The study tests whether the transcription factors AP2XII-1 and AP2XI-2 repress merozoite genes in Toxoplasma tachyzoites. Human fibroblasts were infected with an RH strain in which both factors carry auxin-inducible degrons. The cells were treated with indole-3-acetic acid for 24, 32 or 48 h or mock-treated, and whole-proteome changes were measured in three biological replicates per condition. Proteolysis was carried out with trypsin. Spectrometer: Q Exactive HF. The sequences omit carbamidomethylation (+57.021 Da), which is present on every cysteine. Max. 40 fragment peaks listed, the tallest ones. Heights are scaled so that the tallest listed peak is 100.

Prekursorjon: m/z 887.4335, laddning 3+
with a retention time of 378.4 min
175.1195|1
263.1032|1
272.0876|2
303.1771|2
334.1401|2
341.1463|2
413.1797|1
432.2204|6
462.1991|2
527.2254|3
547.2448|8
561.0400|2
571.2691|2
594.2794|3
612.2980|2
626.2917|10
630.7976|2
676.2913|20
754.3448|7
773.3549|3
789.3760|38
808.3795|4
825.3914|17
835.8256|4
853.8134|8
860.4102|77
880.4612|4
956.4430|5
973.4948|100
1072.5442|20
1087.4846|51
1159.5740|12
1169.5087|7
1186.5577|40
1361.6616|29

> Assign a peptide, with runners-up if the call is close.
NPEWVQAFDVISDSVIAIEDEQR 99%

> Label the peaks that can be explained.
175.12 y1
263.10 int. FD
303.18 y2
334.14 int. AFD
341.15 b3
413.18 int. PEW
432.22 y3
462.20 int. QAFD
527.23 b4
547.24 y4
626.29 b5
676.29 y5
754.34 b6
789.38 y6
825.39 b7
860.41 y7
973.49 y8
1087.48 b9
1169.51 b10-NH3
1186.56 b10
1361.66 y12

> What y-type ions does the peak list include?
y1, y2, y3, y4, y5, y6, y7, y8 and y12.

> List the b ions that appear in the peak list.
b3, b4, b5, b6, b7, b9 and b10.

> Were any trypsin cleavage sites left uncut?
Count: 0.